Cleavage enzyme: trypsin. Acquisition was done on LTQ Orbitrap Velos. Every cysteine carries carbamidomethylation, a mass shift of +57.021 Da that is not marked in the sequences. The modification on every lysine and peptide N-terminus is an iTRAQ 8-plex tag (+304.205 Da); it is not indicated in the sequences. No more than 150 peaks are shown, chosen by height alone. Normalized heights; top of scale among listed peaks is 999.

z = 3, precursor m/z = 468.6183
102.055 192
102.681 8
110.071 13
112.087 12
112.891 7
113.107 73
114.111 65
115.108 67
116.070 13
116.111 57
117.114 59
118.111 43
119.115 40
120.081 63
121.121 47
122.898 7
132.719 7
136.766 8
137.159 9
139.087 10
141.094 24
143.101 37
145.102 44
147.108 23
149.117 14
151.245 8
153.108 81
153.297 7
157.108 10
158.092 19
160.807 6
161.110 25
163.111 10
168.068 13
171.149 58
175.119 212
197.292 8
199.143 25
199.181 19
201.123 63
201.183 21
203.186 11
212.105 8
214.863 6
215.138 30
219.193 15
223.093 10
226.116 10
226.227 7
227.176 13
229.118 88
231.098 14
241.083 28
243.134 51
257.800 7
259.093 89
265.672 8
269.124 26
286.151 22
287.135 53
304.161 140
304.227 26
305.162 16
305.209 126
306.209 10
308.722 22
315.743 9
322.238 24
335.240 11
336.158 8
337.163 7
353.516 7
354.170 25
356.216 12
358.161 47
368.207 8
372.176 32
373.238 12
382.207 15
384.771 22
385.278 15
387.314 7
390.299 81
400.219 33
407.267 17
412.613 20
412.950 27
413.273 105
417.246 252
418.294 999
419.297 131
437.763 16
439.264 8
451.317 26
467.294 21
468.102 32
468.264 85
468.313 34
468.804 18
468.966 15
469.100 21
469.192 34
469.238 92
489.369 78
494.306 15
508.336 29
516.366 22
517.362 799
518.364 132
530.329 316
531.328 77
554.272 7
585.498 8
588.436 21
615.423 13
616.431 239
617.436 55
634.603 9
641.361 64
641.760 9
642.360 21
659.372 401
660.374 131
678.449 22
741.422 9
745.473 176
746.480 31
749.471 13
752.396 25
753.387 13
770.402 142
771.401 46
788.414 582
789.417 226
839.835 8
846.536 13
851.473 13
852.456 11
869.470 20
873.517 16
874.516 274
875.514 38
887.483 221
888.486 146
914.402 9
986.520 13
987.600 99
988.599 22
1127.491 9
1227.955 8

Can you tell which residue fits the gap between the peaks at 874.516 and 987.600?
That is a gap of 113.084, so it matches leucine or isoleucine (L/I) (residue mass 113.084).

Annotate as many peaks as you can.
175.12 -> y1 +R, 304.16 -> y2 +E, 417.25 -> y3 +L, 530.33 -> y4 +L, 659.37 -> y5 +E, 788.41 -> y6 +E, 887.48 -> y7 +V, 418.29 -> b1 +L, 517.36 -> b2 +V, 616.43 -> b3 +V, 745.47 -> b4 +E, 874.52 -> b5 +E, 987.60 -> b6 +L, 157.11 -> y1-18, 158.09 -> y1-17, 286.15 -> y2-18, 287.14 -> y2-17, 400.22 -> y3-17, 641.36 -> y5-18, 770.40 -> y6-18, 869.47 -> y7-18, 390.30 -> a1, 489.37 -> a2, 588.44 -> a3, 171.15 -> int(VV-28), 199.14 -> int(VV), 199.18 -> int(LL-28), 201.12 -> int(VE-28), 215.14 -> int(EL-28), 227.18 -> int(LL), 229.12 -> int(VE), 231.10 -> int(EE-28), 241.08 -> int(EE-18), 243.13 -> int(EL), 259.09 -> int(EE), 356.22 -> int(ELL), 358.16 -> int(VEE), 372.18 -> int(EEL), 102.06 -> E immonium, 112.09 -> R-17 immonium, 113.11 -> tag reporter, 114.11 -> tag reporter, 115.11 -> tag reporter, 116.11 -> tag reporter, 117.11 -> tag reporter, 118.11 -> tag reporter, 119.12 -> tag reporter, 121.12 -> tag reporter, 305.16 -> y2 iso1, 419.30 -> b1 iso1, 518.36 -> b2 iso1, 531.33 -> y4 iso1, 617.44 -> b3 iso1, 642.36 -> y5-18 iso1, 660.37 -> y5 iso1, 746.48 -> b4 iso1, 771.40 -> y6-18 iso1, 789.42 -> y6 iso1, 875.51 -> b5 iso1, 888.49 -> y7 iso1, 988.60 -> b6 iso1

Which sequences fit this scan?
LVVEELLER [high]

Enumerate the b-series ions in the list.
b1, b2, b3, b4, b5 and b6.

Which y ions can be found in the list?
y1, y2, y3, y4, y5, y6 and y7.

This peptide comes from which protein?
NAD(P)-binding domain-containing protein (PTTT1_LOCUS2834, A0A8J9WZL5), residues 65 to 73.

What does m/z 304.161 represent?
What appears at m/z 304.161 is y2, namely the last 2 residues (ER), charge 1+.